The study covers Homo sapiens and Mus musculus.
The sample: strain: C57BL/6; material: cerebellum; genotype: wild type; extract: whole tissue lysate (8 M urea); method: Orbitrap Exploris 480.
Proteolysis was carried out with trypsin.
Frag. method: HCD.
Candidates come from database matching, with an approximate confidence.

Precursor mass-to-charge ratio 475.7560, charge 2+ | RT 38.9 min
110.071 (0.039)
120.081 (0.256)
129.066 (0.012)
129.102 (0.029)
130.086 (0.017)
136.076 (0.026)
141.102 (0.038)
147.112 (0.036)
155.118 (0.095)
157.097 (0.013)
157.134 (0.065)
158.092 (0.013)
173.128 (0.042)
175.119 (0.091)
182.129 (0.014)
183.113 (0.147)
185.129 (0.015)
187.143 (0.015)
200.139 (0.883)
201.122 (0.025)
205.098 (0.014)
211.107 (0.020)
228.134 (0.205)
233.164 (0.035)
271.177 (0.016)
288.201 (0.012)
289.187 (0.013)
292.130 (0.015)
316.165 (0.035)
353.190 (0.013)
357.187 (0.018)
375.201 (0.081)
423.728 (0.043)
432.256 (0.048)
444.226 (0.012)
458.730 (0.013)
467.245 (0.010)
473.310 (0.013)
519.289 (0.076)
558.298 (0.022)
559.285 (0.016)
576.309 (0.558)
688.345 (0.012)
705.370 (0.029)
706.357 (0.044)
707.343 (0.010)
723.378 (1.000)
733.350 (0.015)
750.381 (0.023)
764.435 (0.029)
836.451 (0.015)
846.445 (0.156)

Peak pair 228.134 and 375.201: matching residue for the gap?
Difference 147.067, in line with phenylalanine (F) (residue mass 147.068).

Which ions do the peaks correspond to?
175.119 -> y1 +R, 288.201 -> y2 +L, 432.256 -> y4 +GS, 519.289 -> y5 +S, 576.309 -> y6 +G, 723.378 -> y7 +F, 228.134 -> b2 +NL, 375.201 -> b3 +F, 158.092 -> y1-NH3, 271.177 -> y2-NH3, 558.298 -> y6-H2O, 559.285 -> y6-NH3, 705.370 -> y7-H2O, 706.357 -> y7-NH3, 353.190 -> y7-H2O 2+, 211.107 -> b2-NH3, 200.139 -> a2, 467.245 -> precursor-NH3 2+, 173.128 -> internal SL-CO, 183.113 -> internal SL-H2O, 201.122 -> internal SL, 205.098 -> internal FG, 292.130 -> internal FGS, 120.081 -> immonium F

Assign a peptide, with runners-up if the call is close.
NLFGSGSLR
Probability: 0.99

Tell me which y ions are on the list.
y1, y2, y4, y5, y6 and y7.

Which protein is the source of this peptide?
Kinesin-like protein KIF1A (KIF1A, Q12756, Homo sapiens), residues 1306 to 1314; number of other genes with the same peptide: 1.

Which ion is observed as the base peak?
That's y7 at m/z 723.378, in other words the last 7 residues (FGSGSLR), charge 1+.

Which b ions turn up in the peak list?
b2 and b3.